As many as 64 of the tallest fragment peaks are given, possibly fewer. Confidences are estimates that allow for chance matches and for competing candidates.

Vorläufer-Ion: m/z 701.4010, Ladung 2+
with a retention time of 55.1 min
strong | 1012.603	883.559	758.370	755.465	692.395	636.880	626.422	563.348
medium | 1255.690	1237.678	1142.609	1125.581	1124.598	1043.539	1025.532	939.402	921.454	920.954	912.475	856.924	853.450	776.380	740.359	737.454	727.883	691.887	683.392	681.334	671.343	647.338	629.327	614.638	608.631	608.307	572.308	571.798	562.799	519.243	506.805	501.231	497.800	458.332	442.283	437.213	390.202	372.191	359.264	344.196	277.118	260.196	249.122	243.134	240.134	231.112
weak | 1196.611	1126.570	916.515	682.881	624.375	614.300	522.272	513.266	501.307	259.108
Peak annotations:
| m/z | ion |
|---|---|
| 260.196 | y(2) |
| 359.264 | y(3) |
| 458.332 | y(4) |
| 626.422 | y(6) |
| 755.465 | y(7) |
| 883.559 | y(8) |
| 442.283 | y(8)++ |
| 1012.603 | y(9) |
| 506.805 | y(9)++ |
| 563.348 | y(10)++ |
| 636.880 | y(11)++ |
| 277.118 | b(2) |
| 390.202 | b(3) |
| 519.243 | b(4) |
| 647.338 | b(5) |
| 776.380 | b(6) |
| 1043.539 | b(9) |
| 522.272 | b(9)++ |
| 1142.609 | b(10) |
| 1255.690 | b(11) |
| 737.454 | y(7)-H2O |
| 497.800 | y(9)-H2O++ |
| 259.108 | b(2)-H2O |
| 372.191 | b(3)-H2O |
| 501.231 | b(4)-H2O |
| 629.327 | b(5)-H2O |
| 758.370 | b(6)-H2O |
| 1025.532 | b(9)-H2O |
| 513.266 | b(9)-H2O++ |
| 1124.598 | b(10)-H2O |
| 1125.581 | b(10)-NH3 |
| 562.799 | b(10)-H2O++ |
| 1237.678 | b(11)-H2O |
| 249.122 | a(2) |
| 692.395 | precursor-H2O++ |
| 243.134 | internal IE |
Matches: {"EFIEKEPAVVIK": "99%"}
Theoretical neutral mass: 1400.7915 Da
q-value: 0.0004
Residues the ladder does not order: P7-A8

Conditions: Enzymatic digestion was performed using trypsin. Note that the data were acquired on LTQ Orbitrap Velos with CID fragmentation.